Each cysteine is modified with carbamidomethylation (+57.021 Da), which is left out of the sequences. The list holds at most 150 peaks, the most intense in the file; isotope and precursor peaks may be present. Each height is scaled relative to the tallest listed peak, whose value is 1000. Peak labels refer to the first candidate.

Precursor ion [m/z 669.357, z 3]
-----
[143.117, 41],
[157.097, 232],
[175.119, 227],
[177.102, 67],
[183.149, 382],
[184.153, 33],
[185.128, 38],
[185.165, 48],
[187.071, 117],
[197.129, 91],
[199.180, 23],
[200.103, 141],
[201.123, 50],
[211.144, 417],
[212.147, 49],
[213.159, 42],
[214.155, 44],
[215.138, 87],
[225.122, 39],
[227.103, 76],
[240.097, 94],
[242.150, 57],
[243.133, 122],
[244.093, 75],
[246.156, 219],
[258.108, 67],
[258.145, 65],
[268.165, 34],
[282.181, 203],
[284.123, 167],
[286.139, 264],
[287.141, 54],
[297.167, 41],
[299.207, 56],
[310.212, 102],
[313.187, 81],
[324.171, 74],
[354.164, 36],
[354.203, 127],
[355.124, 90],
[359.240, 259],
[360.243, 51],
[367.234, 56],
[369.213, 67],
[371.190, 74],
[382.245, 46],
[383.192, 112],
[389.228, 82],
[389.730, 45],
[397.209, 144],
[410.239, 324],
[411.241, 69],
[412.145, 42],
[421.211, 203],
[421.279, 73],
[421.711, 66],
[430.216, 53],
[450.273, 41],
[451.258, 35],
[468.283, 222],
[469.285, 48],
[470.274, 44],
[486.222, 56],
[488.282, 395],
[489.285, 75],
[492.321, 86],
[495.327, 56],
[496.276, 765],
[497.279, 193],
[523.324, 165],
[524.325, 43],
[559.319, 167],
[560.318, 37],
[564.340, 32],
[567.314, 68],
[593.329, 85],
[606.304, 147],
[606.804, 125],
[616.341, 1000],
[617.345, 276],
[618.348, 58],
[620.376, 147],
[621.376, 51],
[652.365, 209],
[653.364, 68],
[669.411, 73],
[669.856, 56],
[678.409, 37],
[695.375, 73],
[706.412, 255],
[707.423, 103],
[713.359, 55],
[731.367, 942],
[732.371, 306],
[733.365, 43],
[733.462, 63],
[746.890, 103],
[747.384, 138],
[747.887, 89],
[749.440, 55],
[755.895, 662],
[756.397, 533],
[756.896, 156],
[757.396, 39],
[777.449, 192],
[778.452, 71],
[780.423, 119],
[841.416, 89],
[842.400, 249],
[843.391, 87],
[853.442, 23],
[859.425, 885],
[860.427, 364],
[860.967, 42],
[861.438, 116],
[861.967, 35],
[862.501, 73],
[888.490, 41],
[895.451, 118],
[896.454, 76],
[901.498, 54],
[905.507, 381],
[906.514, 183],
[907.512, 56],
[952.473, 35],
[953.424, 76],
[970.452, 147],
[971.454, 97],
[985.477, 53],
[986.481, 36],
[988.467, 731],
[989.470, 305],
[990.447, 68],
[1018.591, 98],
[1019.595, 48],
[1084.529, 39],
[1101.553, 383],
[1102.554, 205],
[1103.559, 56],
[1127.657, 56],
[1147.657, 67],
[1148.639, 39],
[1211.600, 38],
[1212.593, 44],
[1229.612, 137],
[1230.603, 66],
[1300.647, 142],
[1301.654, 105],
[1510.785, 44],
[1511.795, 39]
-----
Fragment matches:
- y1, 175.119
- y2, 246.156
- y3, 359.240
- y4, 488.282
- y5, 559.319
- y6, 616.341
- y7, 731.367
- y8, 859.425
- y8^2, 430.216
- y9, 988.467
- y10, 1101.553
- y11, 1229.612
- y12, 1300.647
- y14, 1510.785
- y14^2, 755.895
- y16^2, 860.967
- b2, 157.097
- b3, 286.139
- b4, 383.192
- b5, 496.276
- b6, 593.329
- b7, 706.412
- b8, 777.449
- b9, 905.507
- b10, 1018.591
- y4-18, 470.274
- y7-18, 713.359
- y8-18, 841.416
- y8-17, 842.400
- y8-18^2, 421.211
- y9-18, 970.452
- y9-17^2, 486.222
- y10-17, 1084.529
- y11-18, 1211.600
- y11-17, 1212.593
- y11-18^2, 606.304
- y14-18^2, 746.890
- y14-17^2, 747.384
- a3, 258.145
- a5, 468.283
- int(PL-28), 183.149
- int(LA), 185.128
- int(GE), 187.071
- int(AQ), 200.103
- int(PL), 211.144
- int(QL-28), 214.155
- int(LE-28), 215.138
- int(LE-18), 225.122
- int(EP), 227.103
- int(EQ-18), 240.097
- int(QL), 242.150
- int(LE), 243.133
- int(QD), 244.093
- int(EQ), 258.108
- int(PLA), 282.181
- int(GEP), 284.123
- int(LAQ), 313.187
- int(QLE), 371.190
- int(GEPL), 397.209
- int(PLAQ), 410.239
- int(PLPL), 421.279
- int(PLPLA), 492.321
- int(PLAQL), 523.324
- int(PLPLAQ), 620.376
- int(PLAQLE), 652.365
- int(PL-28) 13C, 184.153
- int(PL) 13C, 212.147
- b3 13C, 287.141
- y3 13C, 360.243
- int(PLAQ) 13C, 411.241
- y8-18^2 13C, 421.711
- a5 13C, 469.285
- y4 13C, 489.285
- b5 13C, 497.279
- int(PLAQL) 13C, 524.325
- y5 13C, 560.318
- y11-18^2 13C, 606.804
- y6 13C, 617.345
- y6 13C2, 618.348
- int(PLPLAQ) 13C, 621.376
- int(PLAQLE) 13C, 653.364
- y7 13C, 732.371
- y14-17^2 13C, 747.887
- y14^2 13C, 756.397
- y14^2 13C2, 756.896
- y14^2 13C3, 757.396
- b8 13C, 778.452
- y8 13C, 860.427
- b9 13C, 906.514
- b9 13C2, 907.512
- y9-18 13C, 971.454
- y9 13C, 989.470
- b10 13C, 1019.595
- y10 13C, 1102.554
- y10 13C2, 1103.559
- y12 13C, 1301.654
- y14 13C, 1511.795
Possible identities: {"VGEPLPLAQLEQDGAELAR": "99%"}
PTMs: none
Chemical formula: C87H144N24O30
Calculated mass: 2005.0480 Da
Explained intensity: 85%
Backbone bonds with an ion: 17 of 18
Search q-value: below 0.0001

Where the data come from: The sample: organism: Synechococcus; treatment: cyanophage infection. Protein cleavage by trypsin. Fragmentation: HCD; instrument: Q Exactive.